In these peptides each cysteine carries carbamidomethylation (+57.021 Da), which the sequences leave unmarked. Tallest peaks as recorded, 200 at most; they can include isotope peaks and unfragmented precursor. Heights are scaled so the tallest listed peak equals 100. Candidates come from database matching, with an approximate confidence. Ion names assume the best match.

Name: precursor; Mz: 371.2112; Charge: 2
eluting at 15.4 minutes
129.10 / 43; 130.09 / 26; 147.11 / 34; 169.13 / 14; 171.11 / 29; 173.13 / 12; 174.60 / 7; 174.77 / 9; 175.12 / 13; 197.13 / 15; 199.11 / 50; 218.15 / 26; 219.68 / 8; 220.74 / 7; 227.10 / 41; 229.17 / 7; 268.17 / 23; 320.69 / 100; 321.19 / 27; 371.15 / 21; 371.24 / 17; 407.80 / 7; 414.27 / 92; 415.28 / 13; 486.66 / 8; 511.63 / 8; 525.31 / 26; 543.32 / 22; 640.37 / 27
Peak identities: y1-H2O at 129.10, y1-NH3 at 130.09, y1 at 147.11, int(PV-CO) at 169.13, a2 at 171.11, int(PV) at 197.13, b2 at 199.11, y2 at 218.15, int(PE) at 227.10, int(PVA) at 268.17, y6 2+ at 320.69, y6 2+ M+1 at 321.19, y4 at 414.27, y4 M+1 at 415.28, y5-H2O at 525.31, y5 at 543.32, y6 at 640.37
Top hit: TPEPVAK
Probability: 0.98
Molecular formula: C33H56N8O11
Monoisotopic mass: 740.4069 Da
Bonds covered: 5 of 6
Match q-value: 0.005
Protein's organism: Trichoplusia ni

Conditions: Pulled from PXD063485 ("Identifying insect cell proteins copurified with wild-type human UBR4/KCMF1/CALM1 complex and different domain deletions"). Sample organism: Trichoplusia ni. Sample conditions: strain: High Five cells; material: purified recombinant human UBR4/KCMF1/CALM1 complex with copurified insect proteins; extract: HisTrap affinity and size-exclusion purification. The digestion used trypsin. Instrument: Orbitrap Exploris 480, HCD.